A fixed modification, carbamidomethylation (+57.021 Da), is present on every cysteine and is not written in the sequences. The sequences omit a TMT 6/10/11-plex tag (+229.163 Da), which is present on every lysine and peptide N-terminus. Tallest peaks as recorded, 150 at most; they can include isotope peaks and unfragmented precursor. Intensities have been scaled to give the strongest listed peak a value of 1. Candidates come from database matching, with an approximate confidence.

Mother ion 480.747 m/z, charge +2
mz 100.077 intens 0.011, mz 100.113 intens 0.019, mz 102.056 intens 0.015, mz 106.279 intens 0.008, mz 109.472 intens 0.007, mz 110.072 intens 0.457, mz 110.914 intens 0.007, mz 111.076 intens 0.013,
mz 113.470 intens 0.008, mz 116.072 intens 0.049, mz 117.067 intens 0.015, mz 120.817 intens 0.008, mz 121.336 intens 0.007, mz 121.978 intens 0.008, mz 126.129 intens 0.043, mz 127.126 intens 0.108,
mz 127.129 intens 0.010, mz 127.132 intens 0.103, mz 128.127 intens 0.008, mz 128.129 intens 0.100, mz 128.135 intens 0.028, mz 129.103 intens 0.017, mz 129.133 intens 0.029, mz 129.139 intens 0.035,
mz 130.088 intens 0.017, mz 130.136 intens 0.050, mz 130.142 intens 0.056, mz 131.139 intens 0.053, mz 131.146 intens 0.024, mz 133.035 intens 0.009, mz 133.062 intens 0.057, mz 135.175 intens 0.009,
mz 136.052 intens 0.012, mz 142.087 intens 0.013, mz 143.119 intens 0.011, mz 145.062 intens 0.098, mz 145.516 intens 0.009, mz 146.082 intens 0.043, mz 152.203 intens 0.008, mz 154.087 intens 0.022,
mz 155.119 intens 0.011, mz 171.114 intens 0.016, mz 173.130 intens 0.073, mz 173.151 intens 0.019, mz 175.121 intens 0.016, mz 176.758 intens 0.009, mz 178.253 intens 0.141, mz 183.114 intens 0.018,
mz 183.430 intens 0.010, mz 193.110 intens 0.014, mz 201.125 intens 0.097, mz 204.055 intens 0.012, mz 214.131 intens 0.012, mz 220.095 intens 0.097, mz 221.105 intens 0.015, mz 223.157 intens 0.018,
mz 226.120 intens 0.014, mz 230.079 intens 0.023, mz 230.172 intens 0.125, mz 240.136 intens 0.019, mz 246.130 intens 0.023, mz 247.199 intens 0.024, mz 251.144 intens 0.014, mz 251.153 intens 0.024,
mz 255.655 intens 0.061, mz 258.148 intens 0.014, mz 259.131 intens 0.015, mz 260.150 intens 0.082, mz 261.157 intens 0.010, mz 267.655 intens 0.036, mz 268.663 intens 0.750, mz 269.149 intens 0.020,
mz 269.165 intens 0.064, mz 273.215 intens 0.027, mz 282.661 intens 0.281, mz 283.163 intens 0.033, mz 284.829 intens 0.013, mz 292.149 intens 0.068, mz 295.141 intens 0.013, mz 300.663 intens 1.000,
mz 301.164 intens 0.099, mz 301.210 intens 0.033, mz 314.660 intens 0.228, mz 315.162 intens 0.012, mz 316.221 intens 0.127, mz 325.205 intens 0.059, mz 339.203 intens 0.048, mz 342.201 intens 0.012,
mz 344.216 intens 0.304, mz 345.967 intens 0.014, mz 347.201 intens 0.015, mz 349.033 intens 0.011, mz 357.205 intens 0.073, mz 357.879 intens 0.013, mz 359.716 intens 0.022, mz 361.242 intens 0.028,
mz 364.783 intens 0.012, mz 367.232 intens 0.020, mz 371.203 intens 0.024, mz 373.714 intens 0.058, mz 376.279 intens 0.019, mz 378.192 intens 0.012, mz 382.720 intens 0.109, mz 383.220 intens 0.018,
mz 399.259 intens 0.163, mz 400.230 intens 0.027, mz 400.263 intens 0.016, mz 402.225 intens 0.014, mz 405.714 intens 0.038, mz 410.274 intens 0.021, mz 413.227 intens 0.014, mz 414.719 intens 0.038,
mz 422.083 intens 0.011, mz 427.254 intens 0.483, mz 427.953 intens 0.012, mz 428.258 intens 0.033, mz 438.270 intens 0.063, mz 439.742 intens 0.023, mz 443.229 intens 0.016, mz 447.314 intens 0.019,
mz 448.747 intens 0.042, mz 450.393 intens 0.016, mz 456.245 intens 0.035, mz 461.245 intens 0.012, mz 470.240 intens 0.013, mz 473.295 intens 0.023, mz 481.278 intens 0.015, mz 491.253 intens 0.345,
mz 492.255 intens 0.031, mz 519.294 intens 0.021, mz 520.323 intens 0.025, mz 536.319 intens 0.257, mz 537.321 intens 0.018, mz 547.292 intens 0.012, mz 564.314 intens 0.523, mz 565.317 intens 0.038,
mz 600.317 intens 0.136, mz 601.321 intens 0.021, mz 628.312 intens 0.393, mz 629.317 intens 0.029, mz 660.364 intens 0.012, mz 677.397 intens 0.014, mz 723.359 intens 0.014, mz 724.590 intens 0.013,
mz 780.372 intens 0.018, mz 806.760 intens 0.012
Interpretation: NM(ox)HLSGG (98%)
Modifications: oxidation on M2
Elemental formula: C36[13C]4H66N11[15N]O13S
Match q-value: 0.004
Source protein: Glycine betaine methyltransferase (mtgB, Q24SP7)
Protein positions: 129-135
Observed mass: 959.479 Da
Peptide ends: one end was not made by the enzyme
Assigned peaks:
110.072	immonium H
111.076	immonium H iso1
126.129	reporter ion
127.126	reporter ion
127.129	reporter ion
127.132	reporter ion
128.127	reporter ion
128.129	reporter ion
128.135	reporter ion
129.133	reporter ion
129.139	reporter ion
130.136	reporter ion
130.142	reporter ion
131.139	reporter ion
131.146	reporter ion
133.062	y2
220.095	y3
230.172	intact tag
240.136	LSG-H2O internal
258.148	LSG internal
316.221	a1
344.216	b1
371.203	b4++
405.714	b5-H2O++
414.719	b5++
427.254	b2-CH4SO
428.258	b2-CH4SO iso1
443.229	b6++
448.747	p-CH4SO++
470.240	y5
491.253	b2
492.255	b2 iso1
564.314	b3-CH4SO
565.317	b3-CH4SO iso1
600.317	a3
601.321	a3 iso1
628.312	b3
629.317	b3 iso1
677.397	b4-CH4SO

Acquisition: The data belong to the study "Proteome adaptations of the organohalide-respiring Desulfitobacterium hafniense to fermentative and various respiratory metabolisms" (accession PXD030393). The material is from Desulfitobacterium hafniense DCB-2. Proteolytic enzyme: trypsin. Acquired on Orbitrap Fusion Lumos with HCD.